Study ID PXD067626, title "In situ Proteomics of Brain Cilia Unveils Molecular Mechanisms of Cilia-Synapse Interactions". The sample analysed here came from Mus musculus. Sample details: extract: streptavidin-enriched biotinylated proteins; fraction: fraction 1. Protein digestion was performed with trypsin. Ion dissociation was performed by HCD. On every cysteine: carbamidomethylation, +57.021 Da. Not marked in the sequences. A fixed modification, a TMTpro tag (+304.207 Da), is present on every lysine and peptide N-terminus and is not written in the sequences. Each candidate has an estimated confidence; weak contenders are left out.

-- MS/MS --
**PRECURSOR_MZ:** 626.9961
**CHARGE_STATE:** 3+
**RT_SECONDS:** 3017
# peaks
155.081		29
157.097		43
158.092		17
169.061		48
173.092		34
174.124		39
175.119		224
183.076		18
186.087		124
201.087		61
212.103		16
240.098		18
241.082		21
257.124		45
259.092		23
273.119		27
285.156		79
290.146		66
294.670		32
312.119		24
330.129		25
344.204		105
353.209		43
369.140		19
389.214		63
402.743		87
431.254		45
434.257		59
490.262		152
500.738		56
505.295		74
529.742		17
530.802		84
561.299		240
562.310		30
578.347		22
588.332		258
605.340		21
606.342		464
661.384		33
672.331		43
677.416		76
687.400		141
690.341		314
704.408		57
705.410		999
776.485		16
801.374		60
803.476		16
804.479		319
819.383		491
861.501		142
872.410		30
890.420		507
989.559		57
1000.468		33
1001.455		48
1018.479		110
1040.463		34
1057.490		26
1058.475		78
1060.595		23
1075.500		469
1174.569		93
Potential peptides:
#1 EATVVGQAEEATVDR: 0.99
Modifications: only the fixed ones; Precursor mass error: +0.5 ppm; Explained intensity: 90%; Source protein: A-kinase anchor protein 5 (Akap5, D3YVF0); Precursor neutral mass: 1877.966 Da; Residues whose order the peaks leave open: none
Labelled peaks: 175.119 -> y1; 290.146 -> y2; 389.214 -> y3; 490.262 -> y4; 561.299 -> y5; 690.341 -> y6; 819.383 -> y7; 890.420 -> y8; 1018.479 -> y9; 1075.500 -> y10; 1174.569 -> y11; 434.257 -> b1; 505.295 -> b2; 606.342 -> b3; 705.410 -> b4; 804.479 -> b5; 861.501 -> b6; 989.559 -> b7; 1060.595 -> b8; 158.092 -> y1-NH3; 273.119 -> y2-NH3; 672.331 -> y6-H2O; 801.374 -> y7-H2O; 872.410 -> y8-H2O; 1000.468 -> y9-H2O; 1001.455 -> y9-NH3; 500.738 -> y9-H2O²⁺; 1057.490 -> y10-H2O; 1058.475 -> y10-NH3; 529.742 -> y10-NH3²⁺; 588.332 -> b3-H2O; 687.400 -> b4-H2O; 578.347 -> a3; 677.416 -> a4; 776.485 -> a5; 155.081 -> internal AT-H2O; 157.097 -> internal VG; 173.092 -> internal AT; 183.076 -> internal AE-H2O; 186.087 -> internal GQ; 201.087 -> internal AE; 241.082 -> internal EE-H2O; 257.124 -> internal GQA; 259.092 -> internal EE; 285.156 -> internal VGQ; 312.119 -> internal AEE-H2O; 330.129 -> internal AEE